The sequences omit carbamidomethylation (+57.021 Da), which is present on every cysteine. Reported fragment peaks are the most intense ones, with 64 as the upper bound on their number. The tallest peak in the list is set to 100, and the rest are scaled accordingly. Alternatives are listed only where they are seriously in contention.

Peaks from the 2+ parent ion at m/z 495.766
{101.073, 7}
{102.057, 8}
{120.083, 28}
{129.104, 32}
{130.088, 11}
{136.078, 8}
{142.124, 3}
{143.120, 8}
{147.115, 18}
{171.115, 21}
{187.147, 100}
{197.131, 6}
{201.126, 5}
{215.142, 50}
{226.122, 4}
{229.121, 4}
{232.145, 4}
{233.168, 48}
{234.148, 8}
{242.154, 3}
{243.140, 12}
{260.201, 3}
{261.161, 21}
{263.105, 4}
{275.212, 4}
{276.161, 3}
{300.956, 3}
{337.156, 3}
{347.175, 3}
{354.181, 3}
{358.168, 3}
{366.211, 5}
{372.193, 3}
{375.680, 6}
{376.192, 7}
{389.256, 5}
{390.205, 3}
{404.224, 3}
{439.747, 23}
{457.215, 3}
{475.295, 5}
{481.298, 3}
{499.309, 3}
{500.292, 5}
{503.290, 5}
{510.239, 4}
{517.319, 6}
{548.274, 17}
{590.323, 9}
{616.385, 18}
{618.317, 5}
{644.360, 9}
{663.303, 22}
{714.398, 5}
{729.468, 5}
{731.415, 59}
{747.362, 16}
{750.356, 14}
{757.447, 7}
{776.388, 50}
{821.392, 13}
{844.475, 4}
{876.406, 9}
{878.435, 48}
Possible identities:
1. TIIDGSGAEK	99%
Modified residues: none
Formula: C41H71N11O17
Calculated mass: 989.5029 Da
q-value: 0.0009
Protein's organism: Carnobacterium maltaromaticum
Measured neutral mass: 989.517 Da
Assigned peaks:
147.115,y1
276.161,y2
404.224,y4
548.274,y6
663.303,y7
776.388,y8
215.142,b2
129.104,y1-H2O
130.088,y1-NH3
197.131,b2-H2O
187.147,a2
102.057,imm. E

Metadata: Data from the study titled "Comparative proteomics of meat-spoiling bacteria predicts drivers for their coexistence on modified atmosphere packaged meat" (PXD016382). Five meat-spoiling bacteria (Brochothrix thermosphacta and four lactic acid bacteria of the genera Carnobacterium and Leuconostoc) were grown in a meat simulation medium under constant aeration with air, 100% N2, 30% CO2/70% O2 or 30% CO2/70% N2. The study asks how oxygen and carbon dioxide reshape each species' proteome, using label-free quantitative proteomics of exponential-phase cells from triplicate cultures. Sample details: material: bacterial cells; medium: meat simulation medium; time: exponential growth phase. Enzyme: trypsin. Acquisition details: instrument Q Exactive HF-X, fragmentation HCD.